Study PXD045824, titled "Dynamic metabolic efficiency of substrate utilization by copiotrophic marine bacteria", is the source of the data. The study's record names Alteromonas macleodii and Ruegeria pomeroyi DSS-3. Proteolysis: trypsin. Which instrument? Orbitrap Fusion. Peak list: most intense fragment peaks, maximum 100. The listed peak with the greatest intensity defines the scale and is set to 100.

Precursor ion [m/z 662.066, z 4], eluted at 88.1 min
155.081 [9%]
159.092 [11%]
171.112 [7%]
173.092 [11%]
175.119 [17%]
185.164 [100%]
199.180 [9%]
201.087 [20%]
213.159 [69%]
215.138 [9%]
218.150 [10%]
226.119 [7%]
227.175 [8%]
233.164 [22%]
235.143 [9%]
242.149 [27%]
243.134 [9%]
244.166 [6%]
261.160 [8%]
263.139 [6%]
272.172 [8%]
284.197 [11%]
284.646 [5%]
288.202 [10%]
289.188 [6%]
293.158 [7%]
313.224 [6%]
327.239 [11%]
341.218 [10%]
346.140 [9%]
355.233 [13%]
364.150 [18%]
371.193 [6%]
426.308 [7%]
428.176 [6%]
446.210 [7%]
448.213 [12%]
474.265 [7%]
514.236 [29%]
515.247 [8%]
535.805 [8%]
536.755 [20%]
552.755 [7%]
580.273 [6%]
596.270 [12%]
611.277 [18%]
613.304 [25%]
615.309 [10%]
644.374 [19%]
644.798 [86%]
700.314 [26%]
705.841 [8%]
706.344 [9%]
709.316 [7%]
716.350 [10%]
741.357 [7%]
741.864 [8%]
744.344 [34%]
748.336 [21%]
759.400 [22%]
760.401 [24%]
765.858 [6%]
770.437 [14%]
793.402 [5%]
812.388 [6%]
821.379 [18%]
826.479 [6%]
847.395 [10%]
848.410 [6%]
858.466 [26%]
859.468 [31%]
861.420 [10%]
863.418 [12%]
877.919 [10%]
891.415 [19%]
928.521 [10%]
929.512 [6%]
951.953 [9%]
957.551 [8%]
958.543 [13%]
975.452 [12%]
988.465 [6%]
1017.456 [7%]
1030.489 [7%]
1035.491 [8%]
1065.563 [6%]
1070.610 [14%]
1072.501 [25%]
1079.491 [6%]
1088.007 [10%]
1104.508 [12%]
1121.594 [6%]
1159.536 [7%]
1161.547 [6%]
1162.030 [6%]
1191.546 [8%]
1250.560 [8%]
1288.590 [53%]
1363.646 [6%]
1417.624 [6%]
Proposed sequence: GRGNEVMFLC[Carbamidomethyl]ATDEHGTPAELAAAK - 0.99
Formula: C111H177N33O38S2 | Explained intensity: 18% | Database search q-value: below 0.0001 | Observed mass: 2644.235 Da | Residues whose order the peaks leave open: R2-E5, T12-E14, G16-T17, P18-A22, A24-K25
Labelled peaks: 218.150 [y2], 289.188 [y3], 770.437 [y8], 928.521 [y10], 1065.563 [y11], 705.841 [y14 2+], 741.357 [y15 2+], 821.379 [y16 2+], 877.919 [y17 2+], 863.418 [y24 3+], 514.236 [b5], 613.304 [b6], 744.344 [b7], 891.415 [b8], 446.210 [b8 2+], 596.270 [b6-NH3], 716.350 [a7], 706.344 [y14 2+ iso1], 741.864 [y15 2+ iso1]
Likely interfering peptide: LVAGLLEPSGGEIHYSGER, charge 3, m/z 662.01; its peaks: 175.119 [y1], 213.159 [b2], 284.197 [b3], 341.218 [b4], 448.213 [y4], 611.277 [y5], 748.336 [y6], 861.420 [y7], 1104.508 [y10], 1288.590 [y12], 1417.624 [y13]